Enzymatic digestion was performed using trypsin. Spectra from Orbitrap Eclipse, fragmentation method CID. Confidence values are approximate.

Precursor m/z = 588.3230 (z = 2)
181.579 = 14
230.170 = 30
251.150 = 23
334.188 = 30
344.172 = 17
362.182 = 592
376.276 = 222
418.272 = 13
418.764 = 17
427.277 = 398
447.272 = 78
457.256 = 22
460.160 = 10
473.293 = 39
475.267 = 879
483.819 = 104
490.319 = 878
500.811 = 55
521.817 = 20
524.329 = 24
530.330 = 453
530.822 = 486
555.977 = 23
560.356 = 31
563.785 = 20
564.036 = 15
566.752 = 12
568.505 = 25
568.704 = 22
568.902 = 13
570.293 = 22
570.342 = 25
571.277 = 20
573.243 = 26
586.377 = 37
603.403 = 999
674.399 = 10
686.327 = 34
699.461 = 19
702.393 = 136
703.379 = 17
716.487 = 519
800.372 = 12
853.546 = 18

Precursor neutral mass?
Neutral mass = 2 × (m/z − 1.00728) = 1174.631 Da.

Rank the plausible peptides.
[Acetyl]-S[Phospho]IHLLNK[TMT6plex] (very likely); else [Acetyl]-S[Phospho]IHILNK[TMT6plex] (long shot)

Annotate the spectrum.
376.276  y1
490.319  y2
603.403  y3
716.487  y4
853.546  y5
427.277  y5++
483.819  y6++
460.160  b3
573.243  b4
686.327  b5
800.372  b6
473.293  y2-NH3
586.377  y3-NH3
699.461  y4-NH3
418.764  y5-NH3++
362.182  b3-H3PO4
475.267  b4-H3PO4
702.393  b6-H3PO4
251.150  int(IH)
230.170  whole tag

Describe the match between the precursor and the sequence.
From the calculated m/z, 588.3230, an error of 0.0 ppm follows.

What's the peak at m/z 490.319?
The signal at m/z 490.319 is annotated y2: the last 2 residues (NK), charge 1+.

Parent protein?
T-complex protein 1 subunit zeta (PF3D7_0608700, C6KST5), residues 2 to 8; it is shared, with other genes numbering 1.